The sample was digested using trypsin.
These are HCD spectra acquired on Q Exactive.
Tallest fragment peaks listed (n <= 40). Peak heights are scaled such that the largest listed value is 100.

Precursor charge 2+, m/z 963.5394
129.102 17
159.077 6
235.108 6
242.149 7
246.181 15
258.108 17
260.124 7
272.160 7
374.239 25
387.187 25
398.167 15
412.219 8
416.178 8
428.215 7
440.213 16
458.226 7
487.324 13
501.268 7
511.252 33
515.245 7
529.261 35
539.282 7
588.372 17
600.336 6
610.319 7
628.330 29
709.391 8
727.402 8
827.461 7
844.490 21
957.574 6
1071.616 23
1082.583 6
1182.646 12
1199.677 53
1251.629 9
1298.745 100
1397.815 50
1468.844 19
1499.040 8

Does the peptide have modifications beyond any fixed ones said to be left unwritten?
Nope.

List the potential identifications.
TGLDAAVVQNIQQTLGAKV, 0.99

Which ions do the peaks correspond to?
159.077 b2
242.149 int. IQ
246.181 y2
258.108 int. DAA
272.160 b3
374.239 y4
387.187 b4
440.213 b5-H2O
458.226 b5
487.324 y5
501.268 a6
511.252 b6-H2O
529.261 b6
588.372 y6
600.336 y11^2
610.319 b7-H2O
628.330 b7
709.391 b8-H2O
727.402 b8
827.461 y8-NH3
844.490 y8
957.574 y9
1071.616 y10
1082.583 b11
1182.646 y11-NH3
1199.677 y11
1298.745 y12
1397.815 y13
1468.844 y14

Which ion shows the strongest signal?
Peak at m/z 1298.745, assigned y12: the last 12 residues (VQNIQQTLGAKV), charge 1+.

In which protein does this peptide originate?
Protein YebE (THSYN_23620, A0A2K8UDH2), residues 242 to 260.

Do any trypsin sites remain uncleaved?
1, on the C-terminal side of K18.

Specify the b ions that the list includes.
b2, b3, b4, b5, b6, b7, b8 and b11.